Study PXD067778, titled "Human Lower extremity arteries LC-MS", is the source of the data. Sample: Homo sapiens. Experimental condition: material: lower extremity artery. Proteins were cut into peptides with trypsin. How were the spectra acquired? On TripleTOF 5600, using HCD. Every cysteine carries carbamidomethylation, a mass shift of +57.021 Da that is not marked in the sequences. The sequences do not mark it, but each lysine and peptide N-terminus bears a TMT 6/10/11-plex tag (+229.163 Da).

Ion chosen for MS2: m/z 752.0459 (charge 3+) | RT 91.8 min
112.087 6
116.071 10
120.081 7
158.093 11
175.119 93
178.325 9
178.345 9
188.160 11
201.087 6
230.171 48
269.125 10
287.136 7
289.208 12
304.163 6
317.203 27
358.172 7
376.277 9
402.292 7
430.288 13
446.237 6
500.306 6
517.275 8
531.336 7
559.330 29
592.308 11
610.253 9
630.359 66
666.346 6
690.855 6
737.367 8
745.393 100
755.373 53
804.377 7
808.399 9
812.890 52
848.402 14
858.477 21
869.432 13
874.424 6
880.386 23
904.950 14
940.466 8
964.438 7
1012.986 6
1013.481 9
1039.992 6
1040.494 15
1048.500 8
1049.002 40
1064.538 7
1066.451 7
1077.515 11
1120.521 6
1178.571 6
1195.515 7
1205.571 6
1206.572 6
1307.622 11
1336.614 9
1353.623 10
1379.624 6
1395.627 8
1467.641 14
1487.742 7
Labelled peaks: 112.087 (immonium R-NH3), 158.093 (y1-NH3), 175.119 (y1), 201.087 (int EA), 230.171 (cleaved tag), 287.136 (y2-NH3), 289.208 (a1), 304.163 (y2), 317.203 (b1), 358.172 (y3-NH3), 402.292 (a2), 430.288 (b2), 446.237 (y4), 517.275 (y5), 531.336 (a3), 559.330 (b3), 745.393 (b5), 755.373 (y13^2+), 804.377 (y14-NH3^2+), 812.890 (y14^2+), 848.402 (y15^2+), 858.477 (b6), 1120.521 (y10-NH3), 1379.624 (y12-NH3)
Leading candidate: SLEADLMQLQEDLAAAER + a sodium ion in place of a proton (+21.982 Da) (site open) - 0.90
Protein match: Myosin-11 (MYH11, P35749)
Position in protein: 1684-1701
Observed mass: 2253.116 Da